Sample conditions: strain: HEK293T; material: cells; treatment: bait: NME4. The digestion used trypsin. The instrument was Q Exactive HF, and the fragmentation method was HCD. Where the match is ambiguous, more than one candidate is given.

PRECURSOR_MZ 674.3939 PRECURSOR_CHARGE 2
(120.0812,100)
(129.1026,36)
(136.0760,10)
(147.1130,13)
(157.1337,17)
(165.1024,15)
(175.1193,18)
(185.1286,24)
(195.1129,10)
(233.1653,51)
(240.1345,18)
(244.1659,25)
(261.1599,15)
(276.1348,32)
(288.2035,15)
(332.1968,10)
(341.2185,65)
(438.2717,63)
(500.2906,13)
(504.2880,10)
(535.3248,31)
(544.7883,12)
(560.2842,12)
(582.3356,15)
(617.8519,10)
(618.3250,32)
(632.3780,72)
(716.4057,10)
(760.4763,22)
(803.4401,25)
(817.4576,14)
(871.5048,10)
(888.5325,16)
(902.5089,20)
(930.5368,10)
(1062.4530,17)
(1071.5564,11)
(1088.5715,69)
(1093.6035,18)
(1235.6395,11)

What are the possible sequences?
1. LAFQQKPPPPPK (99%)

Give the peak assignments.
120.0812 immonium F
129.1026 y(1)-H2O
147.1130 y(1)
157.1337 a(2)
185.1286 b(2)
195.1129 PP internal
244.1659 y(2)
276.1348 FQ internal
332.1968 b(3)
341.2185 y(3)
438.2717 y(4)
500.2906 y(9)-NH3++
504.2880 b(9)++
535.3248 y(5)
582.3356 y(10)++
617.8519 y(11)++
632.3780 y(6)
716.4057 b(6)
760.4763 y(7)
871.5048 y(8)-NH3
888.5325 y(8)
Probable co-eluting peptide: LFGEVTRPTNSK (2+, m/z 674.87): b(2) 261.1599, b(7) 803.4401, y(8) 902.5089, y(10) 1088.5715, y(11) 1235.6395